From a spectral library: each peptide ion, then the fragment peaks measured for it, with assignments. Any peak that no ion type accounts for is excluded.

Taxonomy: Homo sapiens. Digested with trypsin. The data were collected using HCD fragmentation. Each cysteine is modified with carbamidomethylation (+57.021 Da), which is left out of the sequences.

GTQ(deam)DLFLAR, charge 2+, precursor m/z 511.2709
120.082 : 181 <imm(F)>, 131.082 : 207 <a2>, 141.067 : 246 <b2-H2O>, 158.093 : 63 <y1-NH3>,
159.077 : 208 <b2>, 175.120 : 244 <y1>, 229.133 : 35 <y2-NH3>, 233.166 : 53 <int. LF-CO>,
245.078 : 91 <int. Q(deam)D>, 246.157 : 312 <y2>, 261.161 : 60 <int. LF>, 270.110 : 97 <b3-H2O>,
342.215 : 48 <y3-NH3>, 359.242 : 460 <y3>, 385.137 : 72 <b4-H2O>, 403.148 : 49 <b4>,
489.281 : 49 <y4-NH3>, 498.226 : 47 <b5-H2O>, 502.270 : 48 <precursor-H2O^2>, 506.311 : 999 <y4>,
619.396 : 650 <y5>, 734.423 : 964 <y6>, 845.456 : 167 <y7-H2O>, 863.467 : 556 <y7>
Match probability: 99%

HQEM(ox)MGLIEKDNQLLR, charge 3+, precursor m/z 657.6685
110.072 : 713 <imm(H)>, 158.093 : 105 <y1-NH3>, 175.120 : 289 <y1>, 249.100 : 199 <b2-NH3>,
266.126 : 393 <b2>, 288.204 : 95 <y2>, 365.639 : 223 <b6^2>, 395.168 : 107 <b3>,
401.288 : 114 <y3>, 443.763 : 269 <y7^2>, 499.277 : 172 <y8-H2O^2>, 508.282 : 206 <y8^2>,
529.349 : 98 <y4>, 542.206 : 174 <b4>, 564.823 : 163 <y9^2>, 636.334 : 869 <precursor-CH4SO^3>,
643.392 : 473 <y5>, 649.877 : 102 <y11^2>, 651.664 : 114 <precursor-H2O^3>, 666.270 : 116 <b6-CH4SO>,
730.267 : 347 <b6>, 758.418 : 999 <y6>, 779.352 : 219 <b7-CH4SO>, 815.353 : 93 <a7>,
821.442 : 234 <y14-CH4SO^2>, 843.351 : 673 <b7>, 853.435 : 230 <y14^2>, 885.467 : 210 <y15-CH4SO^2>,
886.511 : 640 <y7>, 908.452 : 82 <y15-H2O^2>, 908.958 : 134 <y15-NH3^2>, 909.458 : 203 <y15-NH3^2 M+1>,
917.457 : 178 <y15^2>, 956.443 : 161 <b8>, 997.544 : 75 <y8-H2O>, 998.538 : 98 <y8-NH3>,
1015.559 : 906 <y8>, 1085.481 : 146 <b9>, 1128.639 : 313 <y9>
Match probability: 90%
Alternatives: HQEMM(ox)GLIEKDNQLLR (confidence 5%)